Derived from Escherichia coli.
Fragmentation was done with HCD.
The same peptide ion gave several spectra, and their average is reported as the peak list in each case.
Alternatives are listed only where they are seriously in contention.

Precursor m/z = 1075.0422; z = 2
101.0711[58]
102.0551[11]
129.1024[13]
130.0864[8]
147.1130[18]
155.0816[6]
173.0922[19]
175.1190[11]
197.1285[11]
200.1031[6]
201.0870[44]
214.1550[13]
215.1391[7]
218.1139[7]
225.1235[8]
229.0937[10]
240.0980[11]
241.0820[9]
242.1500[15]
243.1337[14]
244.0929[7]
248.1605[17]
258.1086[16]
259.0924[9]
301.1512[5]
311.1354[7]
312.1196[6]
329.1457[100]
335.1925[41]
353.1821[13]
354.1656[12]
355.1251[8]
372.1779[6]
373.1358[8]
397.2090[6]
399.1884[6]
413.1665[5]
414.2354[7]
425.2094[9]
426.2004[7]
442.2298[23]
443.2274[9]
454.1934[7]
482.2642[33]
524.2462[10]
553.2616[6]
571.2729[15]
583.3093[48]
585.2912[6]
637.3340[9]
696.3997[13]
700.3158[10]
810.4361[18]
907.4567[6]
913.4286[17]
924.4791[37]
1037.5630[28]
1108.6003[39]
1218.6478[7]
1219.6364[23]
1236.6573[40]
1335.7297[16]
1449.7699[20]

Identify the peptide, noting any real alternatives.
AEQLEENVQALNNLTFSTK (confident)

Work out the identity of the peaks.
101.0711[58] imm(Q)
102.0551[11] imm(E)
129.1024[13] y1-H2O
130.0864[8] y1-NH3
147.1130[18] y1
155.0816[6] unassigned
173.0922[19] a2
175.1190[11] unassigned
197.1285[11] int(LT-H2O)
200.1031[6] int(QA)
201.0870[44] b2
214.1550[13] int(QL-CO)
215.1391[7] int(LT)
218.1139[7] unassigned
225.1235[8] int(LE-H2O)
229.0937[10] int(NN)
240.0980[11] int(EQ-H2O)
241.0820[9] int(EE-H2O)
242.1500[15] int(QL)
243.1337[14] int(LE)
244.0929[7] int(EN)
248.1605[17] y2
258.1086[16] int(EQ)
259.0924[9] int(EE)
301.1512[5] a3
311.1354[7] b3-H2O
312.1196[6] b3-NH3
329.1457[100] b3
335.1925[41] y3
353.1821[13] unassigned
354.1656[12] int(LEE-H2O)
355.1251[8] int(EEN-H2O)
372.1779[6] int(LEE)
373.1358[8] int(EEN)
397.2090[6] unassigned
399.1884[6] unassigned
413.1665[5] unassigned
414.2354[7] a4
425.2094[9] unassigned
426.2004[7] unassigned
442.2298[23] b4
443.2274[9] int(NNLT)
454.1934[7] unassigned
482.2642[33] y4
524.2462[10] unassigned
553.2616[6] b5-H2O
571.2729[15] b5
583.3093[48] y5
585.2912[6] unassigned
637.3340[9] unassigned
696.3997[13] y6
700.3158[10] b6
810.4361[18] y7
907.4567[6] y8-NH3
913.4286[17] b8
924.4791[37] y8
1037.5630[28] y9
1108.6003[39] y10
1218.6478[7] y11-H2O
1219.6364[23] y11-NH3
1236.6573[40] y11
1335.7297[16] y12
1449.7699[20] y13

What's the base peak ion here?
The ion b3 accounts for m/z 329.1457: the first 3 residues (AEQ), charge 1+.

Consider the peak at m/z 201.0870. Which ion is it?
m/z 201.0870 is b2: the first 2 residues (AE), charge 1+.

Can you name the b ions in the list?
b2, b3, b4, b5, b6 and b8.

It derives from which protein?
L-glyceraldehyde 3-phosphate reductase (gpr, Q46851), residues 305 to 323.